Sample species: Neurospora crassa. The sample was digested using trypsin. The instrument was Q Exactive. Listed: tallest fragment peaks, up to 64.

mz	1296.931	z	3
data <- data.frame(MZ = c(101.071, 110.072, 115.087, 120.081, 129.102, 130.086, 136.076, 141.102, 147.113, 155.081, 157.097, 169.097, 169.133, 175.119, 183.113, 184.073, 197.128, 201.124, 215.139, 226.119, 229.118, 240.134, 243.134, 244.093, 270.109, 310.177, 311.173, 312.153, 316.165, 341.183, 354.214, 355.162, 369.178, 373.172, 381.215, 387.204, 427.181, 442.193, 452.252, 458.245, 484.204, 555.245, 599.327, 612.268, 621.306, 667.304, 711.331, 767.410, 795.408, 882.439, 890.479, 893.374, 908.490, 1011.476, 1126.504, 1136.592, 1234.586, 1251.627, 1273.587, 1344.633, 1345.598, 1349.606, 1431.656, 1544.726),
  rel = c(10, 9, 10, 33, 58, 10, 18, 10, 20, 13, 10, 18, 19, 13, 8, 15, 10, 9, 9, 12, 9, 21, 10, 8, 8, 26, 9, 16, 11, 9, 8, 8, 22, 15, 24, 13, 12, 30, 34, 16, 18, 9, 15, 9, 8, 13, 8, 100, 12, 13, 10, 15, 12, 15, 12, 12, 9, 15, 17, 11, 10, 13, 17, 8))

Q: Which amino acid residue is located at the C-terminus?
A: Lysine, K.

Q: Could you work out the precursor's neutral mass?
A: 3887.771 Da, obtained as 3 × (m/z − 1.00728).

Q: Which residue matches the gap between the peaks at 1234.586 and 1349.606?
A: Difference 115.020, in line with aspartate (D) (residue mass 115.027).

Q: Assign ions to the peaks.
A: y1 147.113, y2 310.177, y3 381.215, y4 452.252, y5 599.327, y7 767.410, y8 882.439, y9 1011.476, y10 1126.504, y11 1273.587, y12 1344.633, y13 1431.656, y14 1544.726, b3 373.172, b7 893.374, b10 1234.586, b11 1349.606, y1-H2O 129.102, y1-NH3 130.086, y10-NH3^2 555.245, b2-H2O 240.134, b3-H2O 355.162, b4-H3PO4 442.193, b6-H3PO4 667.304, b7-H3PO4 795.408, b8-H3PO4 908.490, b10-H3PO4 1136.592, b11-H3PO4 1251.627, internal-PA-CO 141.102, internal-GP 155.081, internal-VG 157.097, internal-PA 169.097, internal-PV-CO 169.133, internal-LS-H2O 183.113, internal-PV 197.128, internal-LS 201.124, internal-IE-CO 215.139, internal-PQ 226.119, internal-EV 229.118, internal-IE 243.134, internal-DQ 244.093, internal-DGP 270.109, internal-PAF 316.165, internal-PQK 354.214, internal-VDGP 369.178, internal-PAFA 387.204, internal-PVDD 427.181, internal-PAFAA 458.245, internal-PAFAAY 621.306, immonium Q 101.071, immonium F 120.081, immonium Y 136.076

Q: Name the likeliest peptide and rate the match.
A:
- KEDS[Phospho]PQKIEVDGPVDDQVGVELSAFDEDPAFAAYK, probability 0.99

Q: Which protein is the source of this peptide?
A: Splicing factor 3b (NCU05452, F5H933), residues 63 to 97.

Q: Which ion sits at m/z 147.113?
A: That peak, m/z 147.113, is y1: the last residue (K), charge 1+.